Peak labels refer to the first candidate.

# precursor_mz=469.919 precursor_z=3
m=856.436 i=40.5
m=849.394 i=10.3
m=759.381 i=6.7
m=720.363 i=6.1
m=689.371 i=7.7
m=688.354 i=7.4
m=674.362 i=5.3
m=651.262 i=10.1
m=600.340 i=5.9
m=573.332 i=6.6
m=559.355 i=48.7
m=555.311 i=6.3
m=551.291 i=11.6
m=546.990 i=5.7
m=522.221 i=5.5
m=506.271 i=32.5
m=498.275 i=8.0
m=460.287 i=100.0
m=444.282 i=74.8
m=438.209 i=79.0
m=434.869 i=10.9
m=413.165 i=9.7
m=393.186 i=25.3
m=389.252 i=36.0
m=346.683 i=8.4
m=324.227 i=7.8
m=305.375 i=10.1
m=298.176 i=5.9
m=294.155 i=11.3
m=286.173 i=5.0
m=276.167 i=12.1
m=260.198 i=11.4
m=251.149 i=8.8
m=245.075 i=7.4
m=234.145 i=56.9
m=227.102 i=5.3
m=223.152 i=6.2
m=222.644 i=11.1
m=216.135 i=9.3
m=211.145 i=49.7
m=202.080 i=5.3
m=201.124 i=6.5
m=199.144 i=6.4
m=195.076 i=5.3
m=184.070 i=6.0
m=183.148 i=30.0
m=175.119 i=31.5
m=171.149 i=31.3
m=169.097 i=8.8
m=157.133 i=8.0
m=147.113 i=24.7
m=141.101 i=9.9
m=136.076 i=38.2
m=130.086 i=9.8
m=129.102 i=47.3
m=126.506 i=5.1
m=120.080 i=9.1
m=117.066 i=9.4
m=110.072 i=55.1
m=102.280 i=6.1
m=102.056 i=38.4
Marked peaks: imm(E) at 102.056 | imm(Y) at 136.076 | a2 at 171.149 | y1 at 175.119 | b2 at 199.144 | y2 at 276.167 | y3 at 389.252 | y4 at 460.287 | int KDDY at 522.221 | y5 at 559.355 | b6 at 720.363 | b7 at 849.394
Rank 1: VVKDDYEVALTR, 0.99
Modified residues: none | Formula: C62H102N16O21 | Calculated monoisotopic mass: 1406.7405 Da | Explained intensity: 31% | Backbone bonds with an ion: 7 of 11 | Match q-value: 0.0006 | Residues the ladder does not order: K3-Y6

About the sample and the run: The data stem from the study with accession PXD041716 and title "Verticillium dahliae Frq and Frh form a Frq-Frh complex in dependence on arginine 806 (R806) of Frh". The material is from Verticillium dahliae JR2. Experimental condition: strain: JR2; material: mycelium; medium: simulated xylem medium; time: 2 days; extract: GFP pull-down eluate. Digest: trypsin. What were the spectra measured on? Q Exactive HF. Peaks come from MaxQuant's processed lists, in which most multiply charged fragments are given as 1+.